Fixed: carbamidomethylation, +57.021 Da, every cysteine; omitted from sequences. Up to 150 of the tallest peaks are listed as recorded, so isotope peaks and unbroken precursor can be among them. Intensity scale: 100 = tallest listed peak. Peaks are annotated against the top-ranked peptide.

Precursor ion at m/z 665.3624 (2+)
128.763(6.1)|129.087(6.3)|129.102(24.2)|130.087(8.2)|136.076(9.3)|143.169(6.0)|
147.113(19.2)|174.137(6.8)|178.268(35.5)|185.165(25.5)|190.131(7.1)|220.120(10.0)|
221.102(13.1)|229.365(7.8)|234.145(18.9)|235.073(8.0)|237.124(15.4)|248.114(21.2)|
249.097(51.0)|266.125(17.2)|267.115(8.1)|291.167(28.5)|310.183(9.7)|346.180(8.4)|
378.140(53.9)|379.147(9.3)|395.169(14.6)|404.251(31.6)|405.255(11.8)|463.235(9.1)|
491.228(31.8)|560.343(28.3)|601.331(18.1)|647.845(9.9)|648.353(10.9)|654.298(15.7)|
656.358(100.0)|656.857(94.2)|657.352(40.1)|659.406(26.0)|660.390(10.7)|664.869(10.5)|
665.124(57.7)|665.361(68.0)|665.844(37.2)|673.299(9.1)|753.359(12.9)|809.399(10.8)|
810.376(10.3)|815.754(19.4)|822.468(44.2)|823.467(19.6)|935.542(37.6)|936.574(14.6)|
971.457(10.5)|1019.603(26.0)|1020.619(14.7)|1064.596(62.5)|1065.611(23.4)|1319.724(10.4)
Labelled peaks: 147.113: y1 +K | 234.145: y2 +S | 291.167: y3 +G | 404.251: y4 +L | 560.343: y6 +GV | 659.406: y7 +V | 822.468: y8 +Y | 935.542: y9 +L | 1064.596: y10 +E | 601.331: y11(2+) +H | 266.125: b2 +QH | 395.169: b3 +E | 129.102: y1-H2O | 130.087: y1-NH3 | 248.114: b2-H2O | 249.097: b2-NH3 | 378.140: b3-NH3 | 491.228: b4-NH3 | 654.298: b5-NH3 | 753.359: b6-NH3 | 809.399: b7-H2O | 810.376: b7-NH3 | 656.358: parent-H2O(2+) | 665.361: parent(2+) | 136.076: imm(Y) | 379.147: b3-NH3 isotope | 405.255: y4 isotope | 656.857: parent-H2O(2+) isotope | 823.467: y8 isotope
Best candidate: QHELYVGVLGSK - 99%
Chemical formula: C60H96N16O18
Monoisotopic mass: 1328.7089 Da
Explained intensity: 65%
Backbone bonds with an ion: 10 of 11
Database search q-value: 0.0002
From protein: N(G),N(G)-dimethylarginine dimethylaminohydrolase 1 (Ddah1, Q9CWS0)
Location: 46-57
Order not shown by the fragments: G7-V8

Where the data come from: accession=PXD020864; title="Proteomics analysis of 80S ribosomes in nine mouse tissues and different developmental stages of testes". The sample was obtained from Mus musculus. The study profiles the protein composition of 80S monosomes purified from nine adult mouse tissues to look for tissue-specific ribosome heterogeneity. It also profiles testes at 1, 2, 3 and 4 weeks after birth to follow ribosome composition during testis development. Sample conditions: material: brain; time: adult; extract: 80S ribosome (monosome) proteins. Enzymatic digestion was performed using trypsin. Fragmentation by HCD; spectra measured on Orbitrap Fusion Lumos.